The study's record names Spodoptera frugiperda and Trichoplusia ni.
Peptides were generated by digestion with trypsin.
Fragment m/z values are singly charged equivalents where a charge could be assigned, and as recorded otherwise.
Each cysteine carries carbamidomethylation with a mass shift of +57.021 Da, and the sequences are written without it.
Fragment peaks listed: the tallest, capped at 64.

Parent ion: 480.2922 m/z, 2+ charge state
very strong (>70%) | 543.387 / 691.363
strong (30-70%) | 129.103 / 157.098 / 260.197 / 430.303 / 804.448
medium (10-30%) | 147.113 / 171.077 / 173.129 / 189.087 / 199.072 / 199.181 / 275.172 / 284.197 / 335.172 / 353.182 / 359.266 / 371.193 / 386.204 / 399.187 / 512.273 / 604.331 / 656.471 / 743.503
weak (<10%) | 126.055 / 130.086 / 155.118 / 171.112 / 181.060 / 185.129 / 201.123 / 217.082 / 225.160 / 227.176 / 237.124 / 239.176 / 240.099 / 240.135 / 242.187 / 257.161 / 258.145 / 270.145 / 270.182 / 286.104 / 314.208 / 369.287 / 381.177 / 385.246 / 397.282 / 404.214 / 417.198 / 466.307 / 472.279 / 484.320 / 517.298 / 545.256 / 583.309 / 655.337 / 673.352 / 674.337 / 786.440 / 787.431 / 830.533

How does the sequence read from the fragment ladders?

For the precursor at m/z 480.2922 in charge state 2+, the neutral mass is 958.570 Da.

y ladder from the C-terminus, baseline water + proton = 19.018:
y1 147.113: +128.095 = K
y2 260.197: +113.084 = L/I
y3 359.266: +99.069 = V
y4 430.303: +71.037 = A
y5 543.387: +113.084 = L/I
y6 656.471: +113.084 = L/I
y7 743.503: +87.032 = S
y8 830.533: +87.030 = S
Delta mass, final y ion to intact peptide (MH+): 129.04 = E

b series, read from the N-terminus, beginning at a proton (1.007):
b2 217.082: +216.075 = possibly D + T, or E + S (order not shown)
b4 417.198: +200.116 = possibly L/I + S, or T + V (order not shown)

Peptide match ESSILAVLK; calc. mass 958.570 Da. The ladders do not distinguish L from I.

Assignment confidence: high
Assignments: y(1)-H2O at 129.103, y(1)-NH3 at 130.086, y(1) at 147.113, a(2) at 189.087, b(2)-H2O at 199.072, b(2) at 217.082, y(2)-H2O at 242.187, y(2) at 260.197, int LAV at 284.197, b(3)-H2O at 286.104, int SIL at 314.208, y(3) at 359.266, int SILA at 385.246, int ILAV at 397.282, b(4)-H2O at 399.187, b(4) at 417.198, y(4) at 430.303, b(5)-H2O at 512.273, y(5) at 543.387, b(6)-H2O at 583.309, y(6) at 656.471, y(7) at 743.503, y(8) at 830.533